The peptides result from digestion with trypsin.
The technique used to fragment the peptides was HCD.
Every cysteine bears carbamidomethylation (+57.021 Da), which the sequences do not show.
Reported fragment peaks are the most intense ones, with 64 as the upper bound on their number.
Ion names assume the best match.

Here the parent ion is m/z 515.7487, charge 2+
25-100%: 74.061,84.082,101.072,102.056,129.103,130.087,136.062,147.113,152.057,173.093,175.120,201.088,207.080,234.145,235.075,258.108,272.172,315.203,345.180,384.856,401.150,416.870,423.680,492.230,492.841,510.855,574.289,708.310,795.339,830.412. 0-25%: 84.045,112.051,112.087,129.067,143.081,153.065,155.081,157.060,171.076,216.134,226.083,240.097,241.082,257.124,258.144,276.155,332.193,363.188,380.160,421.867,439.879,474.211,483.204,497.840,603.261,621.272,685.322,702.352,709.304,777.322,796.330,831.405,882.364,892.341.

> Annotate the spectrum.
* 147.11 = y1 +K
* 332.19 = y3 +GQ
* 574.29 = y5 +NQ
* 702.35 = y6 +Q
* 830.41 = y8 +GA
* 201.09 = b2 +AE
* 258.11 = b3 +G
* 129.10 = y1-18
* 130.09 = y1-17
* 258.14 = y2-17
* 685.32 = y6-17
* 240.10 = b3-18
* 173.09 = a2
* 257.12 = internal-GAQ
* 84.05 = Imm-E-18
* 84.08 = Imm-K-17
* 101.07 = Imm-Q
* 102.06 = Imm-E

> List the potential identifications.
AEGAQNQGQK
Certainty: very strong
Probable second peptide in the scan: M(ox)SSSEEESK (2+), giving y2 234.15, b2 235.08, y3 363.19, y4 492.23, y5 621.27, y7 795.34, y8 882.36